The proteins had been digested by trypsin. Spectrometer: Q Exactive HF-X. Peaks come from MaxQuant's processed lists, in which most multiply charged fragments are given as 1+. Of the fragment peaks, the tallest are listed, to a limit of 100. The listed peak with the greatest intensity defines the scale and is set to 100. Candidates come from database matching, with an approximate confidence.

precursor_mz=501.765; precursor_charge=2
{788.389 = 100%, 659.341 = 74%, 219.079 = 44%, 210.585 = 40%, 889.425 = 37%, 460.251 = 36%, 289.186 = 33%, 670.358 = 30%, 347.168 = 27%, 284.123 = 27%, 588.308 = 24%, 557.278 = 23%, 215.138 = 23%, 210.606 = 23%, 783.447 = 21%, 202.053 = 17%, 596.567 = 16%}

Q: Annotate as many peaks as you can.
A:
ion	m/z
y3	347.168
y4	460.251
y5	588.308
y6	659.341
y7	788.389
y8	889.425
b2	215.138

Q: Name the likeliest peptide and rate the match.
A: LTEAQIGDR, confident

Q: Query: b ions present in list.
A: b2.

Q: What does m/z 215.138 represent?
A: For m/z 215.138, the assignment is b2: the first 2 residues (LT), charge 1+.

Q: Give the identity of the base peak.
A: m/z 788.389 is y7: the last 7 residues (EAQIGDR), charge 1+.

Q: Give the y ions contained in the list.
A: y3, y4, y5, y6, y7 and y8.